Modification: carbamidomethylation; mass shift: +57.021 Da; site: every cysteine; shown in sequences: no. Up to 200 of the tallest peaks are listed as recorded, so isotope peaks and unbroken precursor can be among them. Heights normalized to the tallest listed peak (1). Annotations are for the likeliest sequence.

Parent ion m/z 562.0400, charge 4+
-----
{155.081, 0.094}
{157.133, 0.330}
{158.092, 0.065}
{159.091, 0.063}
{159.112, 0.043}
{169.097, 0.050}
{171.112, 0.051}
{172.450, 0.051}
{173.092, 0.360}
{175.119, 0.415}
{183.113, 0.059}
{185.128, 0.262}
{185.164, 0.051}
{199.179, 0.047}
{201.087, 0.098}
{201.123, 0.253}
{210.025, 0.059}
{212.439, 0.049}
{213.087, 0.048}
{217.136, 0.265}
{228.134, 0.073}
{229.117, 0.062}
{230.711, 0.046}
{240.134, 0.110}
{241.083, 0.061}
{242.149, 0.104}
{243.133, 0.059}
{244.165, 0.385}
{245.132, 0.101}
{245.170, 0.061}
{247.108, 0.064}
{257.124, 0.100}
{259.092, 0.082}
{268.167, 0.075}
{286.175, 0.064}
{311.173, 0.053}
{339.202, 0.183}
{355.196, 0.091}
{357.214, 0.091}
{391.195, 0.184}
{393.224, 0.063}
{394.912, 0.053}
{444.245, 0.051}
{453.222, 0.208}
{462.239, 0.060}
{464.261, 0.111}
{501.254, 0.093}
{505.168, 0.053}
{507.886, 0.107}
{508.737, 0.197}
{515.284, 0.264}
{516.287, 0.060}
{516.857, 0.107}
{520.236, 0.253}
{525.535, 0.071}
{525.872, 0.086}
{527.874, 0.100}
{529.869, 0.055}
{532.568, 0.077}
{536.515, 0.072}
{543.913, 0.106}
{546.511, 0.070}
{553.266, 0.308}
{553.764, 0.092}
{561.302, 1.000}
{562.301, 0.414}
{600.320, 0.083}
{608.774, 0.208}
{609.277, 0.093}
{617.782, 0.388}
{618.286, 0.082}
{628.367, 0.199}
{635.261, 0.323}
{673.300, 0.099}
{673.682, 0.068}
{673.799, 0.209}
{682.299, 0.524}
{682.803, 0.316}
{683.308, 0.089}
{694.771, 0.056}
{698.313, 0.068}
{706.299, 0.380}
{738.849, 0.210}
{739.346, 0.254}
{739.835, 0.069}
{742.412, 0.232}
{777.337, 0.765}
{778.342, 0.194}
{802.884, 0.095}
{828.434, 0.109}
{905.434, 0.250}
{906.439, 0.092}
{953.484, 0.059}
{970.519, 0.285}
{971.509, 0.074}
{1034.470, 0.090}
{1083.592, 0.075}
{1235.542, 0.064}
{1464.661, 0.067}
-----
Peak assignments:
- y1, 175.12
- y3, 391.20
- y4, 520.24
- y5, 635.26
- y6, 706.30
- y7, 777.34
- y8, 905.43
- y8++, 453.22
- y9, 1034.47
- y10++, 553.27
- y11++, 617.78
- y12++, 682.30
- y13++, 738.85
- y14++, 802.88
- b2, 228.13
- b18++, 971.51
- y1-NH3, 158.09
- y9-H2O++, 508.74
- y11-H2O++, 608.77
- y12-H2O++, 673.30
- y12-NH3++, 673.80
- b3-H2O, 311.17
- internal AT-H2O, 155.08
- internal AL-CO, 157.13
- internal AT, 173.09
- internal AL, 185.13
- internal EA, 201.09
- internal EE-H2O, 241.08
- internal LQ, 242.15
- internal LE, 243.13
- internal EE, 259.09
- internal TAL-H2O, 268.17
- internal TAL, 286.18
- internal ATAL, 357.21
- y10++ 13C, 553.76
- y11-H2O++ 13C, 609.28
- y11++ 13C, 618.29
- y12++ 13C, 682.80
- y12++ 13C2, 683.31
- y13++ 13C, 739.35
- y7 13C, 778.34
- y8 13C, 906.44
Potential peptides:
- [+43.0058]-LATALQKLEEAEKAADESER - very likely
- LATALQK[+43.0058]LEEAEKAADESER - long shot
Elemental formula: C93H157N27O37
Error: +3.3 ppm
Share of listed intensity explained: 55%
Precursor neutral mass: 2244.131 Da

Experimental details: The sample was sourced from Homo sapiens. Sample details: material: saphenous vein tissue; clinical group: normal saphenous vein; extract: 4 M guanidine hydrochloride extract. Proteolysis was carried out with trypsin. These are HCD spectra.